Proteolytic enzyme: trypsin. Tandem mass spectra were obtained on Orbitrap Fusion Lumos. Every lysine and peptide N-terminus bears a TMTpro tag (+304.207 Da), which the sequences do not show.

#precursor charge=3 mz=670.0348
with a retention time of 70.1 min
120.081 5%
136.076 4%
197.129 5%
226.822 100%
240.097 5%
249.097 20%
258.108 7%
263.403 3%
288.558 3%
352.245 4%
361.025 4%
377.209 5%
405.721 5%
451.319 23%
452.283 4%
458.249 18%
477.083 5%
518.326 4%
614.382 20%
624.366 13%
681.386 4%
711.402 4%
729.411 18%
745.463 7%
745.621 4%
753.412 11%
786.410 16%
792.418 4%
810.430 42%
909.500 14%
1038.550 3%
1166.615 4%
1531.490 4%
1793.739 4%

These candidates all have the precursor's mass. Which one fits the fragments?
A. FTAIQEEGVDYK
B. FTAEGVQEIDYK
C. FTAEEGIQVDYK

B - FTAEGVQEIDYK.

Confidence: 99%
What each peak is: 120.081 [F immonium]; 136.076 [Y immonium]; 240.097 [internal-QE-H2O]; 258.108 [internal-QE]; 451.319 [y1]; 452.283 [b1]; 614.382 [y2]; 624.366 [b3]; 711.402 [y3-H2O]; 729.411 [y3]; 753.412 [b4]; 792.418 [b5-H2O]; 810.430 [b5]; 909.500 [b6]